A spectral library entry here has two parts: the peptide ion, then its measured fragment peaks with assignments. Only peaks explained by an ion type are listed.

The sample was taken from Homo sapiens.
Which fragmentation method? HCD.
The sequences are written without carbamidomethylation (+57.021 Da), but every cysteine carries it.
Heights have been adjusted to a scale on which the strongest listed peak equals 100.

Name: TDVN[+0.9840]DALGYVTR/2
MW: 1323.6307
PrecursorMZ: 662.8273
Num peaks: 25
136.076 20 imm Y
173.128 5 internal VT-28
175.119 12 y1
183.113 5 internal VT-18
185.129 3 internal AL
187.108 4 internal DV-28
189.087 18 a2
201.124 9 internal VT
215.103 5 internal DV
217.082 58 b2
231.061 4 internal N[+0.9840]D
259.140 3 y2-17
276.166 3 y2
302.099 9 internal N[+0.9840]DA
330.129 5 internal DVN[+0.9840]
375.233 3 y3
554.788 3 y10^2
595.319 39 y5
708.406 20 y6
779.441 46 y7
894.473 19 y8
991.482 5 y9-18
992.472 4 y9-17
1009.496 100 y9
1108.561 19 y10
Confidence: very strong, 99%

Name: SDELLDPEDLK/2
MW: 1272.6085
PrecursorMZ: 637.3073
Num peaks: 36
129.102 10 y1-18
130.086 4 y1-17
147.112 8 y1
175.070 15 a2
185.055 6 b2-18
199.106 5 internal PE-28
201.122 3 internal LD-28
203.065 50 b2
213.086 1 internal DP
215.138 7 internal EL-28
217.080 2 internal DE-28
225.122 3 internal EL-18
227.101 9 internal PE
229.117 3 internal LD
242.184 3 y2-18
243.132 12 internal EL
245.075 9 internal DE
260.195 16 y2
304.112 3 a3
314.096 8 b3-18
332.107 44 b3
340.147 3 internal DEL-18
342.127 24 internal DPE
358.158 6 internal DEL
375.222 10 y3
417.195 3 a4
445.190 10 b4
455.213 10 internal LDPE
457.153 7 internal DPED
504.263 3 y4
583.309 6 y5-18
601.316 100 y5
698.333 2 y6-18
716.342 17 y6
829.424 14 y7
942.509 5 y8
Confidence: very strong, 99%

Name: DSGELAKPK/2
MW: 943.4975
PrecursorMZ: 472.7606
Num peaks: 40
129.103 60 y1-18
130.087 4 y1-17
145.062 3 internal SG
147.114 18 y1
159.078 10 internal GE-28
175.073 83 a2
185.057 24 b2-18
187.073 31 internal GE
200.141 25 internal AK
203.068 51 b2
226.156 25 y2-18
242.079 44 b3-18
243.135 4 internal EL
244.168 94 y2
260.090 13 b3
274.106 16 internal SGE
278.696 3 y5^2
300.158 30 internal GEL
313.226 4 internal LAK
334.213 6 y6-18^2
361.139 12 a4
362.722 3 y7-18^2
371.122 17 b4-18
371.195 24 internal GELA
371.729 30 y7^2
372.268 30 y3
389.133 35 b4
406.239 6 y8-18^2
415.247 41 y8^2
443.302 76 y4
463.754 24 precursor-18^2
484.205 4 b5-18
502.218 12 b5
555.242 3 b6-18
556.387 99 y5
573.258 10 b6
685.430 33 y6
724.444 4 y7-18
742.452 100 y7
798.403 4 b8
Confidence: very strong, 99%